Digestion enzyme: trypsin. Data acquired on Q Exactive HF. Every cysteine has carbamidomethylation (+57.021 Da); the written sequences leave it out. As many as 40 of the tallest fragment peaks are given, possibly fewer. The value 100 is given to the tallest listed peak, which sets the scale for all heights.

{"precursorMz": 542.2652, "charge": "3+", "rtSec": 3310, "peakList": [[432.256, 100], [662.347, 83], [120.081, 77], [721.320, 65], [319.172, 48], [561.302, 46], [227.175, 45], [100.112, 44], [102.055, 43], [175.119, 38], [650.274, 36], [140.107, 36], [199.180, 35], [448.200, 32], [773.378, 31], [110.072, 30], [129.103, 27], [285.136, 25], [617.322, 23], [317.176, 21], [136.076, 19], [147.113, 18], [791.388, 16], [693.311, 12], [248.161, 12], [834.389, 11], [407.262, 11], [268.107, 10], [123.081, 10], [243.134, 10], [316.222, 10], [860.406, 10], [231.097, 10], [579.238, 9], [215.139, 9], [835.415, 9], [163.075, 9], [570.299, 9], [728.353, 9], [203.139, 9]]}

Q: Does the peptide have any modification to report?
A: The answer is no.

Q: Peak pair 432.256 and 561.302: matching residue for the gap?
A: A residue mass of 129.043, that of glutamate (E), matches the observed gap of 129.046.

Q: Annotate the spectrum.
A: 175.119 = y1+ +R, 319.172 = y3+ +SG, 432.256 = y4+ +L, 561.302 = y5+ +E, 662.347 = y6+ +T, 791.388 = y7+ +E, 285.136 = b2+ +FH, 448.200 = b3+ +Y, 579.238 = b4+ +M, 650.274 = b5+ +A, 721.320 = b6+ +A, 834.389 = b7+ +L, 773.378 = y7-H2O+, 215.139 = internal-LE-CO, 231.097 = internal-ET, 243.134 = internal-LE, 102.055 = imm. E, 110.072 = imm. H, 120.081 = imm. F, 136.076 = imm. Y

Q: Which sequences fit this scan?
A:
#1 FHYMAALETELSGR: 0.99

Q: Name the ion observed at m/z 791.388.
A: m/z: 791.388 | Ion: y7+ | Description: the last 7 residues (ETELSGR), charge 1+

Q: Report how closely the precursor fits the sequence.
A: From the calculated m/z, 542.2645, an error of +1.4 ppm follows.

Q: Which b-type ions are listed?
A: b2, b3, b4, b5, b6 and b7.